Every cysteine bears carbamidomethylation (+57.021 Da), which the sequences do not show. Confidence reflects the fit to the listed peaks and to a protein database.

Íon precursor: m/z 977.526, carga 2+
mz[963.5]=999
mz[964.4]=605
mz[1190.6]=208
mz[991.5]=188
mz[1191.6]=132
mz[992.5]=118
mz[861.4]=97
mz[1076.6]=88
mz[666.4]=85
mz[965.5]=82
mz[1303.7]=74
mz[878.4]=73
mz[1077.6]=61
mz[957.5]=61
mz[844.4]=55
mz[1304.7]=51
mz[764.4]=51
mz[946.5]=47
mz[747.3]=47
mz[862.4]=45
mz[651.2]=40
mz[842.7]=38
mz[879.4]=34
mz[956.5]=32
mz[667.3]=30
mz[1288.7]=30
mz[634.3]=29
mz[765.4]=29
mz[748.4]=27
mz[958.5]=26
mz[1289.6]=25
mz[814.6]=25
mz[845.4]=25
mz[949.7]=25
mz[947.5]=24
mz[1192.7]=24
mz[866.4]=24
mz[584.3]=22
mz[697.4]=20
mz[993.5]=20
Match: FFINEINIPSINYTLR
Assignment confidence: very likely, 90%
Also possible: none in contention
Modifications: none; Elemental formula: C92H140N22O25; Theoretical neutral mass: 1953.0360 Da; Explained intensity: 88%; Cleavages seen: 6 of 15; Measured neutral mass: 1953.037 Da; Stretches of unproven order: F1-E5, S10-I11, N12-R16
Explained peaks:
634.3  b5-NH3
651.2  b5
666.4  y5
667.3  y5 iso1
747.3  b6-NH3
748.4  b6-NH3 iso1
764.4  b6
765.4  b6 iso1
861.4  b7-NH3
862.4  b7-NH3 iso1
866.4  y7
878.4  b7
879.4  b7 iso1
946.5  y8-NH3
947.5  y8-NH3 iso1
963.5  y8
964.4  y8 iso1
991.5  b8
992.5  b8 iso1
1076.6  y9
1077.6  y9 iso1
1190.6  y10
1191.6  y10 iso1
1288.7  b11
1289.6  b11 iso1
1303.7  y11
1304.7  y11 iso1

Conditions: Sample details: run type: standard; material: synthetic tryptic peptide pool. Recorded with CID fragmentation (instrument: Orbitrap Fusion ETD). The fragment scans are low resolution (about ±0.5 m/z). Source: synthetic peptides.